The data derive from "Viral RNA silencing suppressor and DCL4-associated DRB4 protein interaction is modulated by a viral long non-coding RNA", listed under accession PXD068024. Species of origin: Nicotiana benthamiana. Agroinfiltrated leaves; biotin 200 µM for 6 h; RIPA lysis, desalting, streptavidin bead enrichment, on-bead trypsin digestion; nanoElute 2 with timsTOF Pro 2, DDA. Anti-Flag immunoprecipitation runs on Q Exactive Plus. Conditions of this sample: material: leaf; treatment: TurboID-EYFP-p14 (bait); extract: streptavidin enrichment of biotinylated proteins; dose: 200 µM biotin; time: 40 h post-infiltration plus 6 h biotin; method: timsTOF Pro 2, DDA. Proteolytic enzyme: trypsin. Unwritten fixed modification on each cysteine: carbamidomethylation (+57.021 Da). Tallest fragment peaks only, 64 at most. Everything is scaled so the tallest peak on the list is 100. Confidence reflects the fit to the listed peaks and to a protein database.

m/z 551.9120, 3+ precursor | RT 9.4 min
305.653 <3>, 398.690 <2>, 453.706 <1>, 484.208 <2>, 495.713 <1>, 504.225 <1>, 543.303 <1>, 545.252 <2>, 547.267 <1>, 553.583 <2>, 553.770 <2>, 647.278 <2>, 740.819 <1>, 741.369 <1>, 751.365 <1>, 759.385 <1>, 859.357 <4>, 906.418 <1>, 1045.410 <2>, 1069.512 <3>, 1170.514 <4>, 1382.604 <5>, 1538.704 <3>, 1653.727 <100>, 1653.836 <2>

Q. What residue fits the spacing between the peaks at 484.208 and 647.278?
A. Difference 163.070, in line with tyrosine (Y) (residue mass 163.063).

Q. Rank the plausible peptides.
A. DRPDYPDADYRDR
Match confidence: 0.99

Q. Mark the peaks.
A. prec at 1653.727 | y11 at 1382.604 | y9 at 1170.514 | b7 at 859.357 | y12 at 1538.704 | b9 at 1045.410 | b5 at 647.278 | b4 at 484.208 | y8^2+ at 504.225 | y8-17^2+ at 495.713

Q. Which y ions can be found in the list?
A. y8, y9, y11 and y12.